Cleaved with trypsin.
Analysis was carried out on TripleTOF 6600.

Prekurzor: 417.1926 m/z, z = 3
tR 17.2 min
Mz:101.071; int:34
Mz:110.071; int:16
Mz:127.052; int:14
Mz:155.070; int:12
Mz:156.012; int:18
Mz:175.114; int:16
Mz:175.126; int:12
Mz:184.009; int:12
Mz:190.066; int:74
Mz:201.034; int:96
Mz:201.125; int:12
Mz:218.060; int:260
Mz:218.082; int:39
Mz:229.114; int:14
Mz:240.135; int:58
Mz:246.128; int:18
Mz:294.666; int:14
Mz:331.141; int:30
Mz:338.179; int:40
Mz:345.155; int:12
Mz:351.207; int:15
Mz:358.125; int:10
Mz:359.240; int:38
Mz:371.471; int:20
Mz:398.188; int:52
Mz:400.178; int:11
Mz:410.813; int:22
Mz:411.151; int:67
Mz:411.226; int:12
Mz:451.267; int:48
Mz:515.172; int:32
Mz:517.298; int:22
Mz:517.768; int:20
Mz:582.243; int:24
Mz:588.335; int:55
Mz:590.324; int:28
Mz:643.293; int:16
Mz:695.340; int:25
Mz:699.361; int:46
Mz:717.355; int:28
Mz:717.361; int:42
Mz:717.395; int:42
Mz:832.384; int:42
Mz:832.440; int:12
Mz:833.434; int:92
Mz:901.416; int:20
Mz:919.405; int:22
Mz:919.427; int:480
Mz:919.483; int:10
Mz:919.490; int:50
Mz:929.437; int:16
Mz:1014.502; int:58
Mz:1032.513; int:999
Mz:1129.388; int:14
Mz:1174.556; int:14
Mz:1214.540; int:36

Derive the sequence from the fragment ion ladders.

Precursor: m/z 417.1926; charge: 3+; neutral mass: 1248.556 Da.

Beginning at water plus a proton (19.018), read the y ions from the C-terminus:
y1 175.114: +156.096 = R
y2 338.179: +163.065 = Y
y3 451.267: +113.088 = L/I
y4 588.335: +137.068 = H
y5 717.361: +129.026 = E
y6 832.384: +115.023 = D
y7 919.427: +87.043 = S
y8 1032.513: +113.086 = L/I
Last y ion to whole peptide (MH+): 217.05 = possibly C(+57.02) + G (order not shown)

Series: b; read from: N-terminus; start: a proton (1.007):
b2 218.060: +217.053 = possibly C(+57.02) + G (order not shown)
b3 331.141: +113.081 = L/I

Partial sequence: (217.053 Da)LSDEHLYR. I and L are not distinguished.

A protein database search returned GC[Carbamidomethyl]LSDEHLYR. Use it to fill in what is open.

217.053: GC[Carbamidomethyl], 217.052 by calculation
Peptide mass: 1248.556 Da (calculated).

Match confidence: 99%
Marked peaks: y8 1032.513; y7 919.427; b2 218.060; a2 190.066; y8-H2O 1014.502; y4 588.335; y9+++ 398.188; y3 451.267; y5-H2O 699.361; y5 717.361; y6 832.384; y2 338.179; b3 331.141; y7-H2O 901.416; y1 175.114; imm(H) 110.071; y4++ 294.666; y9-H2O 1174.556; int LS 201.125; b4-H2O 400.178